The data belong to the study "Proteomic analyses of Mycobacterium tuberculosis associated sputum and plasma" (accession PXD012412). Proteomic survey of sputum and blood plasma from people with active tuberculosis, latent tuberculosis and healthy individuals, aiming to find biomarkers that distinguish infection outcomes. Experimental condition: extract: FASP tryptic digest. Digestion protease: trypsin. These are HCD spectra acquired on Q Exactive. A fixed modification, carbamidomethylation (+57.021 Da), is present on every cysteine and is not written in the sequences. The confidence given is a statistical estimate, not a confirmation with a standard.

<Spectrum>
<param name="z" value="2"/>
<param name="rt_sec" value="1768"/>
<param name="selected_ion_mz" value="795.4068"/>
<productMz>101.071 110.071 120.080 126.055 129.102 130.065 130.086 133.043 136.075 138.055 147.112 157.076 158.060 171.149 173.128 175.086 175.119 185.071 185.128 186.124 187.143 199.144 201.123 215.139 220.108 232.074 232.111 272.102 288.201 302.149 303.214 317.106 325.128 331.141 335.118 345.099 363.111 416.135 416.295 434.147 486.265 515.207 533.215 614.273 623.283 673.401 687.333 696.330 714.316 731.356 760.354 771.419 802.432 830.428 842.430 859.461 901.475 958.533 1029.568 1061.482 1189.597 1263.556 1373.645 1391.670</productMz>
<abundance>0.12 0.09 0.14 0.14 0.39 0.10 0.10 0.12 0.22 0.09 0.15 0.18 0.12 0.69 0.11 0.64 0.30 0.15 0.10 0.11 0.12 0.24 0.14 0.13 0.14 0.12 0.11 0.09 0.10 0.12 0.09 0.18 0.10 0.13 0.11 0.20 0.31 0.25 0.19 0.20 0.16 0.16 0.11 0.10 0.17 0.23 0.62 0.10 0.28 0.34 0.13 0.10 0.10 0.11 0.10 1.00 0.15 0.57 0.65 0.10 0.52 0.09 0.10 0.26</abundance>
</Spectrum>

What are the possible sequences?
VVW(+15.99)CAVGEQELRK
Confidence: 0.90
Other possibilities: none

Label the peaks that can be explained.
147.112 -> y1 | 303.214 -> y2 | 416.295 -> y3 | 673.401 -> y5 | 802.432 -> y6 | 859.461 -> y7 | 958.533 -> y8 | 1029.568 -> y9 | 1189.597 -> y10 | 1391.670 -> y11 | 696.330 -> y11^2 | 199.144 -> b2 | 731.356 -> b6 | 129.102 -> y1-H2O | 130.086 -> y1-NH3 | 842.430 -> y7-NH3 | 1373.645 -> y11-H2O | 687.333 -> y11-H2O^2 | 614.273 -> b5-H2O | 171.149 -> a2 | 232.074 -> CA internal | 302.149 -> VW(+15.99) internal | 331.141 -> CAV internal | 335.118 -> W(+15.99)C-CO internal | 363.111 -> W(+15.99)C internal | 434.147 -> W(+15.99)CA internal | 533.215 -> VW(+15.99)CA internal | 101.071 -> Q immonium | 133.043 -> C(cam) immonium

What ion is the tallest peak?
For m/z 859.461, the assignment is y7: the last 7 residues (GEQELRK), charge 1+.

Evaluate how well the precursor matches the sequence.
The calculated m/z is 795.4089, so the error is -2.6 ppm.

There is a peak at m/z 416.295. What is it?
m/z 416.295: y3, the last 3 residues (LRK), charge 1+.